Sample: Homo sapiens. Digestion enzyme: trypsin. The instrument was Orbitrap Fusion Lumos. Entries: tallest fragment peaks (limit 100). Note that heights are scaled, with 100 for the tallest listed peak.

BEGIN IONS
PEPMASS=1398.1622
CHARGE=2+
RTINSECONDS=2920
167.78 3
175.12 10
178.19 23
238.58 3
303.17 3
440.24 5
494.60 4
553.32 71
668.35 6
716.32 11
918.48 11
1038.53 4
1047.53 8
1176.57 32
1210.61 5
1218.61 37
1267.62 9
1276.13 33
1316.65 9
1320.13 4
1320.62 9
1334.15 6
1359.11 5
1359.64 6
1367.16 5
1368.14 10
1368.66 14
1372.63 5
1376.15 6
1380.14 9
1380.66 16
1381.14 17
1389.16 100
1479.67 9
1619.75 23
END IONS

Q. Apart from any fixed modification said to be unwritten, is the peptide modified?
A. Negative.

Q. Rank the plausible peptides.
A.
1. EDDSIRPFKVETSDEEIHDLHQR (prob. 99%)

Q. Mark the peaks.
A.
175.12,y1
303.17,y2
440.24,y3
553.32,y4
668.35,y5
918.48,y7
1047.53,y8
1176.57,y9
1479.67,y12
1218.61,y20²⁺
1276.13,y21²⁺
716.32,b6
1316.65,b11
1619.75,b14
1267.62,y21-NH3²⁺
1389.16,parent-H2O²⁺

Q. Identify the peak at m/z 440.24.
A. The peak at m/z 440.24 belongs to y3, i.e. the last 3 residues (HQR), charge 1+.

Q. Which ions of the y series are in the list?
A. y1, y2, y3, y4, y5, y7, y8, y9, y12, y20 and y21.

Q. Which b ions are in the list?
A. b6, b11 and b14.